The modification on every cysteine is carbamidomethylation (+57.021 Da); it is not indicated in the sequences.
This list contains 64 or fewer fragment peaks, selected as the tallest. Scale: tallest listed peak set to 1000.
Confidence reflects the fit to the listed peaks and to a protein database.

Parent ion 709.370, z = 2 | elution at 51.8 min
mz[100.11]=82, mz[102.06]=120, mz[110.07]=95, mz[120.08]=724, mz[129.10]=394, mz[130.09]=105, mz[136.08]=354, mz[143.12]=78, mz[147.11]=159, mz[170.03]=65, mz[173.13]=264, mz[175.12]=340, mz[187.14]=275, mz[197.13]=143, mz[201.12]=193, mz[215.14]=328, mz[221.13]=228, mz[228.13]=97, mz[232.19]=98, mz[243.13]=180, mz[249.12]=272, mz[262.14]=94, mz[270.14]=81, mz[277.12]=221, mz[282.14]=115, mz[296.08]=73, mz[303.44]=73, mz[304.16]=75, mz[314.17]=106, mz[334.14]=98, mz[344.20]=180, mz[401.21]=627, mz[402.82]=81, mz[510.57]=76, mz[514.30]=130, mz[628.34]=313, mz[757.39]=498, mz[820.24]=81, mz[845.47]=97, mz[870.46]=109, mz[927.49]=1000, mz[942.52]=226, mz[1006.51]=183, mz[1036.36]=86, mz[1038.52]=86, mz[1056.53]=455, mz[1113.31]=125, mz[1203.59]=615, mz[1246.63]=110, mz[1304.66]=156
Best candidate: ITFEGLENIPER
Probability: 99%
Modified residues: none; Monoisotopic mass: 1416.7249 Da; Matched intensity: 68%; Bonds covered: 11 of 11; From protein: Possible acyltransferase (Rv3814c, O07809); Precursor neutral mass: 1416.725 Da; Residues whose order the peaks leave open: none
Labelled peaks:
102.06: Imm-E
120.08: Imm-F
175.12: y1
187.14: a2
197.13: b2-H2O
215.14: b2
221.13: int(TF-CO)
228.13: int(NI)
243.13: int(LE)
249.12: int(TF)
277.12: int(FE)
304.16: y2
334.14: int(FEG)
344.20: b3-H2O
401.21: y3
514.30: y4
628.34: y5
757.39: y6
870.46: y7
927.49: y8
1038.52: y9-H2O
1056.53: y9
1203.59: y10
1304.66: y11

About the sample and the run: Species listed for the study: Homo sapiens and Mycobacterium tuberculosis H37Rv. Conditions of this sample: material: exhaled breath condensate; extract: total protein, trypsin digest. Digestion was done with trypsin. The mass spectrometer used for acquisition was Q Exactive HF-X.